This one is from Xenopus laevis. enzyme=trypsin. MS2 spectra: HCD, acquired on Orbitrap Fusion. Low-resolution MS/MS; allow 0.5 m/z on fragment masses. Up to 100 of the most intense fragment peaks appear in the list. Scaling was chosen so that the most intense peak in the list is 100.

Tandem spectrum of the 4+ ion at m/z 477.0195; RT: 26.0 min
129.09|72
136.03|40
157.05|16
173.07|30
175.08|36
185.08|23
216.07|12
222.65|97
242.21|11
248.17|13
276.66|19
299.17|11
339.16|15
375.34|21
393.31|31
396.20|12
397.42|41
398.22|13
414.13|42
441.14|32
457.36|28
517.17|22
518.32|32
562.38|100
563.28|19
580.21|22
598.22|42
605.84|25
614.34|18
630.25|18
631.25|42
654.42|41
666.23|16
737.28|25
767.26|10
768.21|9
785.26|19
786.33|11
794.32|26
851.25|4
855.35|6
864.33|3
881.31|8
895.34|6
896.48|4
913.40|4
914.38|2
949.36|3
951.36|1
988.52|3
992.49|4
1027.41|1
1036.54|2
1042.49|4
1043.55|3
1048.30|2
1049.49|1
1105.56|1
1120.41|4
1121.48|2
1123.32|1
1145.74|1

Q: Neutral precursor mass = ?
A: Neutral mass = 4 × (m/z − 1.00728) = 1904.049 Da.

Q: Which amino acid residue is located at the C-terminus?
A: Arginine (R).

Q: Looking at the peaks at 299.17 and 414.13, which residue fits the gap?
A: Delta = 114.96; match: aspartate (D) (residue mass 115.03).

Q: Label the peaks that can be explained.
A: 175.08 = y1+; 222.65 = y3++; 785.26 = y6+; 393.31 = y6++; 913.40 = y7+; 457.36 = y7++; 562.38 = y9++; 375.34 = y9+++; 605.84 = y10++; 654.42 = y11++; 299.17 = b3+; 414.13 = b4+; 598.22 = b6+; 992.49 = b10+; 1120.41 = b11+; 157.05 = y1-H2O+; 767.26 = y6-H2O+; 895.34 = y7-H2O+; 737.28 = y13-H2O++; 396.20 = b4-H2O+; 580.21 = b6-H2O+; 786.33 = y6+ isotope; 914.38 = y7+ isotope; 1121.48 = b11+ isotope

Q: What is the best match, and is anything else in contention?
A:
1) KGIDPSPSPLKPEDIRR	99%

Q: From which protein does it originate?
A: Ubiquitin recognition factor in ER-associated degradation protein 1 (ufd1.L, Q6INJ6), residues 240 to 256 (shared; other genes: 1).

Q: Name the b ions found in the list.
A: b3, b4, b6, b10 and b11.

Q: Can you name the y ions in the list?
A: y1, y3, y6, y7, y9, y10 and y11.

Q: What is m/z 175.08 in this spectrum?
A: m/z 175.08 is identified as y1+, representing the last residue (R), charge 1+.